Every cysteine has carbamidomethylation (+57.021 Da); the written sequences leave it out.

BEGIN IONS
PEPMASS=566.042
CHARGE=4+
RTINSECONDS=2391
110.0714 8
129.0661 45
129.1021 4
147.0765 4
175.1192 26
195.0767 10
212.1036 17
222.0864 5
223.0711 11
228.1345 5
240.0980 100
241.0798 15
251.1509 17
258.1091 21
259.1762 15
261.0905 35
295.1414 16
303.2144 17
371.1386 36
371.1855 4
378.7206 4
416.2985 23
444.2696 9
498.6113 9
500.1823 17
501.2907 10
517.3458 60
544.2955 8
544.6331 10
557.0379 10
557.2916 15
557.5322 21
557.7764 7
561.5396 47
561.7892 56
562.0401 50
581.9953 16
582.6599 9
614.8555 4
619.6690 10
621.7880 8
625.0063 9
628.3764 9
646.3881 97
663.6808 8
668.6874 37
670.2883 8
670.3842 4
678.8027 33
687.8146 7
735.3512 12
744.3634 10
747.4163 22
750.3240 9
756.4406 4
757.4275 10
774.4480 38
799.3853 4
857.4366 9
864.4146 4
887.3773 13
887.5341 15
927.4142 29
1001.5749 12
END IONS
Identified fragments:
| m/z | ion |
|---|---|
| 110.0714 | imm(H) |
| 175.1192 | y(1) |
| 228.1345 | internal NL |
| 240.0980 | b(2)-18 |
| 241.0798 | b(2)-17 |
| 251.1509 | internal LH |
| 258.1091 | b(2) |
| 259.1762 | y(4)^2 |
| 261.0905 | internal ME |
| 303.2144 | y(2) |
| 371.1386 | b(3)-18 |
| 378.7206 | y(6)-18^2 |
| 416.2985 | y(3) |
| 444.2696 | y(7)^2 |
| 498.6113 | y(12)^3 |
| 500.1823 | b(4)-18 |
| 501.2907 | y(8)^2 |
| 517.3458 | y(4) |
| 544.2955 | y(13)^3 |
| 544.6331 | y(13)^3 iso1 |
| 561.5396 | parent-18^4 |
| 561.7892 | parent-17^4 |
| 562.0401 | parent-17^4 iso1 |
| 581.9953 | y(14)^3 |
| 614.8555 | y(10)^2 |
| 621.7880 | b(10)-18^2 |
| 625.0063 | y(15)^3 |
| 628.3764 | y(5)-18 |
| 646.3881 | y(5) |
| 668.6874 | y(16)^3 |
| 687.8146 | b(11)^2 |
| 735.3512 | b(12)-18^2 |
| 744.3634 | b(12)^2 |
| 747.4163 | y(12)^2 |
| 750.3240 | b(6)-18 |
| 756.4406 | y(6)-18 |
| 757.4275 | y(6)-17 |
| 774.4480 | y(6) |
| 799.3853 | b(13)-18^2 |
| 887.3773 | b(7)-18 |
| 887.5341 | y(7) |
| 1001.5749 | y(8) |
Putative peptide: EQMELHHQNLNLQETLKR
Estimated probability: 0.99
Modifications: none | Explained intensity: 77% | Cleavages seen: 14 of 17 | Protein: Oxidized low-density lipoprotein receptor 1 (OLR1, P78380) | Location: 119-136 | Species: Homo sapiens | Neutral mass: 2260.139 Da

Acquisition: The sample analysed here came from Homo sapiens. Proteolysis: trypsin. The technique used to fragment the peptides was HCD.